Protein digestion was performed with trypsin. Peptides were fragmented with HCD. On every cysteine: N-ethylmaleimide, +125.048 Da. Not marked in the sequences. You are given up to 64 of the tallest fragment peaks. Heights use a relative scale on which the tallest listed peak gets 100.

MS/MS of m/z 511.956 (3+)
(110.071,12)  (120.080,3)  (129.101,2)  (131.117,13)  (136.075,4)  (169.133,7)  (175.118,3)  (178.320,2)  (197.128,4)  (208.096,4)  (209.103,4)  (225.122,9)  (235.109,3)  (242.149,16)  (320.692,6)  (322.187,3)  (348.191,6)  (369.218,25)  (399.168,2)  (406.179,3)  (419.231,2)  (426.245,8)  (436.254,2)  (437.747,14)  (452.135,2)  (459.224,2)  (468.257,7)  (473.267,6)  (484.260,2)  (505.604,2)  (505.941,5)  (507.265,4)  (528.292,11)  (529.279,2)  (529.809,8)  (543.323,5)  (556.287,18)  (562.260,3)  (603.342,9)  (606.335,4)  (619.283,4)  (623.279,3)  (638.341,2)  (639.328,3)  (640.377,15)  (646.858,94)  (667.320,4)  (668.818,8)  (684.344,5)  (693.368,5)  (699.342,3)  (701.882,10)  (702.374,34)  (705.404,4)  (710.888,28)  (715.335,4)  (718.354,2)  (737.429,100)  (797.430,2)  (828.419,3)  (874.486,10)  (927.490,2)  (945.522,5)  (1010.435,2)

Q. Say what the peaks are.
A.
- y1, 175.118
- y5, 543.323
- y6, 640.377
- y6++, 320.692
- y7, 737.429
- y7++, 369.218
- y8, 874.486
- y8++, 437.747
- y9, 945.522
- y9++, 473.267
- y10++, 529.809
- y11++, 603.342
- y12++, 646.858
- y13++, 710.888
- b2, 242.149
- b7, 797.430
- y12-NH3++, 638.341
- y13-H2O++, 701.882
- y13-NH3++, 702.374
- b2-NH3, 225.122
- b4-NH3, 459.224
- internal AH, 209.103
- internal SF, 235.109
- internal LAH, 322.187
- internal SFL, 348.191
- internal SFLA, 419.231
- Imm-H, 110.071
- Imm-F, 120.080

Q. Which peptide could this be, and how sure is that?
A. {"IQSFLAHPPPALSR": 0.99}